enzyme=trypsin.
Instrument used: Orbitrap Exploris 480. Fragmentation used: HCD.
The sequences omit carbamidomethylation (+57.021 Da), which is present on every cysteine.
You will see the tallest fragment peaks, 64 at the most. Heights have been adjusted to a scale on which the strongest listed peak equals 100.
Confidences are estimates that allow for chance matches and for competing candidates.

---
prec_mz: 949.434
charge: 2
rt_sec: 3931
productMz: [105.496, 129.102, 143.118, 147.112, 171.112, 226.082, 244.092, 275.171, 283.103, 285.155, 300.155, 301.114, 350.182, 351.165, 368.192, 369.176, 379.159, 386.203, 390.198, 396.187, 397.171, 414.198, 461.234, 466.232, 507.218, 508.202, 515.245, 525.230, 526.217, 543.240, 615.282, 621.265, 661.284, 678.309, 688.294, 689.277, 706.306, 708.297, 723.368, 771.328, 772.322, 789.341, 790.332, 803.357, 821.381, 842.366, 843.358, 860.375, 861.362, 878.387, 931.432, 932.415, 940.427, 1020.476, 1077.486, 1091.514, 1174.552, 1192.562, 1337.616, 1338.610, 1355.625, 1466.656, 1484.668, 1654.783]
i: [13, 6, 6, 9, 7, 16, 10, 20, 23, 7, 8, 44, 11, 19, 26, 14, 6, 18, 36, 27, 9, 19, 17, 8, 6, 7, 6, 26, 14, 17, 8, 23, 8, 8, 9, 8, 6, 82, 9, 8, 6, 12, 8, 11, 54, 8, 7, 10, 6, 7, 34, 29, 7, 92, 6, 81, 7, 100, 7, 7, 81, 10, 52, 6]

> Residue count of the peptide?
Residues: 18.

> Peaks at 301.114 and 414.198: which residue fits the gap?
A difference of 113.084 is observed; it matches leucine or isoleucine (L/I), residue mass 113.084.

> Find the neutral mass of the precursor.
Evaluating 2 × (m/z − 1.00728) gives 1896.853 Da.

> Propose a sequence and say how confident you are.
{"ENGLEYTAAQISCAN[+0.9840]GAK": "99%"}

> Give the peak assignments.
1192.562 -> y12; 1020.476 -> y10; 708.297 -> y7; 1091.514 -> y11; 1355.625 -> y13; 821.381 -> y8; 1484.668 -> y14; 301.114 -> b3; 390.198 -> y4; 396.187 -> b4-H2O; 525.230 -> b5-H2O; 621.265 -> y6; 283.103 -> b3-H2O; 275.171 -> y3; 414.198 -> b4; 386.203 -> a4; 461.234 -> y5; 543.240 -> b5; 226.082 -> b2-H2O; 526.217 -> b5-NH3; 789.341 -> b7-H2O; 1466.656 -> y14-H2O; 244.092 -> b2; 860.375 -> b8-H2O; 397.171 -> b4-NH3; 147.112 -> y1; 688.294 -> b6-H2O; 689.277 -> b6-NH3; 300.155 -> GLE internal; 678.309 -> y13++; 790.332 -> b7-NH3; 171.112 -> GL internal; 1338.610 -> y13-H2O isotope; 1337.616 -> y13-H2O; 285.155 -> NGL internal; 878.387 -> b8; 940.427 -> prec-H2O++; 1174.552 -> y12-H2O; 1654.783 -> y16; 1077.486 -> b10; 706.306 -> b6; 129.102 -> y1-H2O; 143.118 -> GL-CO internal; 515.245 -> a5; 861.362 -> b8-NH3

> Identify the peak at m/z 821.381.
For m/z 821.381, the assignment is y8: the last 8 residues (ISCANGAK), charge 1+.

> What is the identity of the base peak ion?
The ion observed at m/z 1192.562 is y12. It represents the last 12 residues (TAAQISCANGAK), charge 1+.